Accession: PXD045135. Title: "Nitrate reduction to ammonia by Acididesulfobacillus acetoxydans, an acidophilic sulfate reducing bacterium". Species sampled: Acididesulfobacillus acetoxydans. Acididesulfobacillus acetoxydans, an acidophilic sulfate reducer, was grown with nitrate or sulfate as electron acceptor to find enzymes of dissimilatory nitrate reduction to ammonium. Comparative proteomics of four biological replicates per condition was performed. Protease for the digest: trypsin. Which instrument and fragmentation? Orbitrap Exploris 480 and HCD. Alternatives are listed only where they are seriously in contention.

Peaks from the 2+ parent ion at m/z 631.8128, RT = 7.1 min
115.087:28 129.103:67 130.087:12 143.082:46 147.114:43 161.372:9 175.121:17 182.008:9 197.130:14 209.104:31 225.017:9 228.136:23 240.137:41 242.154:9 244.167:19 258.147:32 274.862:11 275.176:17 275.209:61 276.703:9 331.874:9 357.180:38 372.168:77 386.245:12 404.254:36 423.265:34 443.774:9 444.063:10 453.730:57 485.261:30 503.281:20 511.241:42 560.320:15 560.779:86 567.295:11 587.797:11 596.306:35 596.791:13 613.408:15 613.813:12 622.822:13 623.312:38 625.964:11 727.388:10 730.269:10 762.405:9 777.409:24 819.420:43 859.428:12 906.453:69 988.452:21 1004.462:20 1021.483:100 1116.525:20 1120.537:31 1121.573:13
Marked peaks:
- y1 +K, 147.114
- y2 +Q, 275.176
- y4 +RE, 560.320
- y5 +W(+15.99), 762.405
- y6 +G, 819.420
- y7 +S, 906.453
- y7^2, 453.730
- y8 +D, 1021.483
- y8^2, 511.241
- y9 +V, 1120.537
- y9^2, 560.779
- y10^2 +A, 596.306
- b2 +AA, 143.082
- b3 +V, 242.154
- b4 +D, 357.180
- b8, 859.428
- b9 +E, 988.452
- b10 +Q, 1116.525
- y1-H2O, 129.103
- y1-NH3, 130.087
- y2-NH3, 258.147
- y8-NH3, 1004.462
- a2, 115.087
- precursor-H2O^2, 622.822
- precursor-NH3^2, 623.312
Top candidate: AAVDSGW(+15.99)REQK, likely